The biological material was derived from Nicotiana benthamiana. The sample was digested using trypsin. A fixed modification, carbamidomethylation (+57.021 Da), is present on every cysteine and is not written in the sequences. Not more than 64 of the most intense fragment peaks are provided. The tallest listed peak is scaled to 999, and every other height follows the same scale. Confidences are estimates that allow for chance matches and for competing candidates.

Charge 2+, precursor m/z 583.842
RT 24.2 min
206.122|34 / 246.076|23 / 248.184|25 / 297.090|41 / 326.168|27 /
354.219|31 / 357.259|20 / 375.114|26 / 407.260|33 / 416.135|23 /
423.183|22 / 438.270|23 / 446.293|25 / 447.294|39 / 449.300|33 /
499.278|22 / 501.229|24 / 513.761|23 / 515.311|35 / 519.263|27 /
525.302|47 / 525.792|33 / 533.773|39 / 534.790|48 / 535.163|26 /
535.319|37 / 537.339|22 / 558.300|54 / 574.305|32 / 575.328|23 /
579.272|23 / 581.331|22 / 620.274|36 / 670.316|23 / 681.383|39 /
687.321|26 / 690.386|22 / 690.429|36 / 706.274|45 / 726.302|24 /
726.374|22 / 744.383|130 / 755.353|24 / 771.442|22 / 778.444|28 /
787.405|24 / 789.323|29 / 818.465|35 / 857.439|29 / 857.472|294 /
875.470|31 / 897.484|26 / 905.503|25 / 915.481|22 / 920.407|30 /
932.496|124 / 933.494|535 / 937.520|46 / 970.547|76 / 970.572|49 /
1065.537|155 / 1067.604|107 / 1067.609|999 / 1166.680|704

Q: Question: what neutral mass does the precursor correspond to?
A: 1165.669 Da, i.e. (m/z − 1.00728) × 2.

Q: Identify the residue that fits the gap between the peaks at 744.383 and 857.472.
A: The interval measures 113.089 and matches leucine or isoleucine (L/I), residue mass 113.084.

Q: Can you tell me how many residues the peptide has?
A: The peptide has 11 residues.

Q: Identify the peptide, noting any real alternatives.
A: VPIINDGTLPK
Conf.: 0.99
Not ruled out: none found

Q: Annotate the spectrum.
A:
438.270 → PIIN internal
515.311 → y(5)
525.302 → y(10)-18^2
525.792 → y(10)-17^2
537.339 → b(5)
575.328 → precursor-17^2
726.374 → y(7)-18
744.383 → y(7)
857.472 → y(8)
905.503 → b(9)-18
970.547 → y(9)
1067.609 → y(10)
1166.680 → precursor

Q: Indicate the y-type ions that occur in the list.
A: y5, y7, y8, y9 and y10.

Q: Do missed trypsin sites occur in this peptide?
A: No site was missed.

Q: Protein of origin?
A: ribose-phosphate diphosphokinase (LOC104230802, A0A1U7X695, Nicotiana sylvestris), residues 46 to 56 (shared; other genes: 2).

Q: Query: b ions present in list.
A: b5.